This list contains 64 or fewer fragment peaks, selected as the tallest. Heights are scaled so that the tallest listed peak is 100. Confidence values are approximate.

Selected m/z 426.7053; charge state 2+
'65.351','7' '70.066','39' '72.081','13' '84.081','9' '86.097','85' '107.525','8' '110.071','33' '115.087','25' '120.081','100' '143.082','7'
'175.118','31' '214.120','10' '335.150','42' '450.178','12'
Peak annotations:
  86.10 immonium L/I
  115.09 a2
  120.08 immonium F
  143.08 b2
  175.12 y1
  335.15 y2
  450.18 y3
Putative peptide: AAFIDC(cam)R, 99%
Modifications: carbamidomethylation on C6
Elemental formula: C36H57N11O11S
Theoretical neutral mass: 851.3960 Da
Mass error: +0.1 ppm
Matched intensity: 72%

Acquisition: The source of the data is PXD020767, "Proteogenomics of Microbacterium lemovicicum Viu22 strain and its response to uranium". Biological source: Microbacterium sp. LEw-1055. For digestion, trypsin was used. Instrument of acquisition: Q Exactive HF.